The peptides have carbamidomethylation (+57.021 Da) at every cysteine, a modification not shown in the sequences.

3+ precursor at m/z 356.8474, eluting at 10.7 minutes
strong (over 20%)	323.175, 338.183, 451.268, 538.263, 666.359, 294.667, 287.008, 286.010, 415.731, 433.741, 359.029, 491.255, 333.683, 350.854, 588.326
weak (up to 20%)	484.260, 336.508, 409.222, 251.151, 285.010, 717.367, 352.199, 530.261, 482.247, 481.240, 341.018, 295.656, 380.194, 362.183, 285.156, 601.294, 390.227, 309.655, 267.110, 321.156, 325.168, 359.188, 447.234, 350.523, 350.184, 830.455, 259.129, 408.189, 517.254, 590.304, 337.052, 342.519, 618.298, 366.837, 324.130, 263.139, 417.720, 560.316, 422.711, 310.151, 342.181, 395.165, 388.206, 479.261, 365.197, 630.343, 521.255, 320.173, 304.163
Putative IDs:
* SDSLKEYAR (probable)
* SDSLKEAYR (unlikely)
Two adjacent residues could be the other way round.
Modifications: none
Calculated monoisotopic mass: 1067.5247 Da
Precursor error: -4.1 ppm
Explained intensity: 21%
Cleavages seen: 6 of 8
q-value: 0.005
Species: Myxococcus xanthus
Measured neutral mass: 1067.520 Da
Residues whose order the peaks leave open: Y7-R9
Fragment ions, assuming the first:
mz,ion
409.222,y3
538.263,y4
666.359,y5
333.683,y5++
390.227,y6++
433.741,y7++
491.255,y8++
325.168,y5-NH3++
482.247,y8-H2O++

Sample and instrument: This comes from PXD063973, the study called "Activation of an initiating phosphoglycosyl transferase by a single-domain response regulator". Source organism: Myxococcus xanthus DK 1622. Experimental condition: strain: DK1622 background; material: cells. Protease for the digest: trypsin. Instrument used: Orbitrap Exploris 480. Fragmentation used: HCD.